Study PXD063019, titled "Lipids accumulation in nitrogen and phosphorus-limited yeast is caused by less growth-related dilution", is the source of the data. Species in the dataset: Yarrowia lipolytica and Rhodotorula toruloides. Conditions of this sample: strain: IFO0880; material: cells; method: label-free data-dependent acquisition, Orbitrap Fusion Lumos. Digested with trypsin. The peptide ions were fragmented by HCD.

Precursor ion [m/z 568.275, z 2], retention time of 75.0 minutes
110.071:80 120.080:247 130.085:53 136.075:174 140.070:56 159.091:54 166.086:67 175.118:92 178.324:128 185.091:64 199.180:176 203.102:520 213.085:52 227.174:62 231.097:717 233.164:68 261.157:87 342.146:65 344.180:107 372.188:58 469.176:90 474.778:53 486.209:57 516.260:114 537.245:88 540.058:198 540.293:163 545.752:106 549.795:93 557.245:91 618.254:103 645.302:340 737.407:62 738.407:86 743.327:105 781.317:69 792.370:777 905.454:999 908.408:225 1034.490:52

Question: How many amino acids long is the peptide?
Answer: Number of residues: 8.

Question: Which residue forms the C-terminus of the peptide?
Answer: Arginine (R).

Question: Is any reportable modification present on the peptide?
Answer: Yes. Present: N-ethylmaleimide on C7.

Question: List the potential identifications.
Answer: TELFELC[Nethylmaleimide]R
Estimated probability: 99%

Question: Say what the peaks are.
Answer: 905.454 y6 | 792.370 y5 | 231.097 b2 | 203.102 a2 | 645.302 y4 | 120.080 immonium F | 516.260 y3 | 344.180 b3 | 618.254 internal-FELC[Nethylmaleimide] | 175.118 y1 | 261.157 internal-LF | 233.164 internal-LF-28 | 342.146 internal-LC[Nethylmaleimide] | 213.085 b2-18 | 1034.490 y7

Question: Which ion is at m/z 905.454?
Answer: The peak at m/z 905.454 belongs to y6, i.e. the last 6 residues (LFELCR), charge 1+.